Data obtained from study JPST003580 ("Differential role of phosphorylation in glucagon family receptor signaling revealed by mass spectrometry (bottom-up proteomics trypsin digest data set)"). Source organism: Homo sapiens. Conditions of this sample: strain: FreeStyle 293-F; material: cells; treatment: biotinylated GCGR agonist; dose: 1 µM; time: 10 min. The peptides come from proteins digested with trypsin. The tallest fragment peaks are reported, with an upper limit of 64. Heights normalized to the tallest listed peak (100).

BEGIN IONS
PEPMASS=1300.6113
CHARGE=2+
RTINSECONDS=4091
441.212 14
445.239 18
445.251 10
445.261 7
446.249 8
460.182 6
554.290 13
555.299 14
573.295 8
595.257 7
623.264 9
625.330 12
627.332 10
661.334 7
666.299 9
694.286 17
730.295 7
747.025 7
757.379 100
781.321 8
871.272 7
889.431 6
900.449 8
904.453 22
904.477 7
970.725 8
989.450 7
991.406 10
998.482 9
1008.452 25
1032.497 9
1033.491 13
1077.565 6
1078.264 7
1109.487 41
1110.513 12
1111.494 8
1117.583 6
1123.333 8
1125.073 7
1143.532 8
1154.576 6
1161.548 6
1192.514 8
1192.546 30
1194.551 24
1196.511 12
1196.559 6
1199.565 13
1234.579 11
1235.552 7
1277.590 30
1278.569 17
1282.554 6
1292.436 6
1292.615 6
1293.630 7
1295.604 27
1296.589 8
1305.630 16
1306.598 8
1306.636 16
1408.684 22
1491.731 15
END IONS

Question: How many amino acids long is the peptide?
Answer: The peptide has 23 residues.

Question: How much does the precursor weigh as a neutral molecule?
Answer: 2599.208 Da, found by subtracting 1.00728 from the m/z and multiplying the difference by 2.

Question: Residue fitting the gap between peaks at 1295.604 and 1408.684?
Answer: Subtraction gives 113.080, which matches the residue mass of leucine or isoleucine (L/I) (113.084).

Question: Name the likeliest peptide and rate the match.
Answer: EMAQYASNITSVLC[Carbamidomethyl]QFPSQQIAN (prob. 0.99)

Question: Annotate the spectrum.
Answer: 441.21 -> internal PSQQ | 445.24 -> y4 | 460.18 -> b4 | 554.29 -> internal PSQQI | 573.30 -> y5 | 625.33 -> internal PSQQIA | 694.29 -> b6 | 757.38 -> y7 | 781.32 -> b7 | 904.45 -> y8 | 991.41 -> b9-NH3 | 1008.45 -> b9 | 1032.50 -> y9 | 1109.49 -> b10 | 1192.55 -> y10 | 1196.51 -> b11 | 1277.59 -> b12-H2O | 1278.57 -> b12-NH3 | 1295.60 -> b12 | 1305.63 -> y11 | 1306.64 -> y11 M+1 | 1408.68 -> b13 | 1491.73 -> y13